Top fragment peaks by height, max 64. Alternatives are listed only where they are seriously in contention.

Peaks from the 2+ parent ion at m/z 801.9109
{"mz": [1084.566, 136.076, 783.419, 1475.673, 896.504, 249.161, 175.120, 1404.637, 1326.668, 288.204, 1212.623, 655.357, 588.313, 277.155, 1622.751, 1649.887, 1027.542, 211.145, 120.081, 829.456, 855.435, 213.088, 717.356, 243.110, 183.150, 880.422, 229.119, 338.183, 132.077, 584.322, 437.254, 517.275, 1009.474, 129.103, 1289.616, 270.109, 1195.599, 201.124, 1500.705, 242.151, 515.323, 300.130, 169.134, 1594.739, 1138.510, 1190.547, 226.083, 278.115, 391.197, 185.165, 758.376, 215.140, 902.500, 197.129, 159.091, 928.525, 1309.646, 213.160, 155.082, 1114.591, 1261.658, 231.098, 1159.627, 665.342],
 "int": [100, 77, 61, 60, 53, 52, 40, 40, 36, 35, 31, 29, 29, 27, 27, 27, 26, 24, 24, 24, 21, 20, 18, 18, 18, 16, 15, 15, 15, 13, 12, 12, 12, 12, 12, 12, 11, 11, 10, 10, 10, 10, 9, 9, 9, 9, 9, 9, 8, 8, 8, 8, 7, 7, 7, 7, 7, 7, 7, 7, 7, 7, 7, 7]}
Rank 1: LYNQGMIQAFVYR (firm, 99%)
Modified residues: none
Calculated mass: 1601.8024 Da
Bonds covered: 11 of 12
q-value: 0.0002
Source protein: Leucine--tRNA ligase (leuS, A0ABY3Z6D1)
Species: Streptomyces rimosus
Measured neutral mass: 1601.807 Da
Ion assignments:
  1084.566 y9
  136.076 imm. Y
  783.419 y6
  896.504 y7
  249.161 a2
  175.120 y1
  1326.668 y11
  1212.623 y10
  655.357 y5
  277.155 b2
  1027.542 y8
  120.081 imm. F
  243.110 internal NQ
  338.183 y2
  584.322 y4
  437.254 y3
  1195.599 y10-NH3
  242.151 internal IQ
  300.130 internal NQG
  278.115 internal YN
  391.197 b3
  1309.646 y11-NH3

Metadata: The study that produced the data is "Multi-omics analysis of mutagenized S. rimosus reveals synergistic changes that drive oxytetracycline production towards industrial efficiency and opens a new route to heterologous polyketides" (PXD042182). The sample under study is from Streptomyces rimosus subsp. rimosus. Sample details: material: cells. The protein sample was treated with trypsin for digestion. The mass spectrometer was Q Exactive HF. These are deconvoluted peaks, so an ion of higher charge, the precursor included, can appear at its 1+ m/z.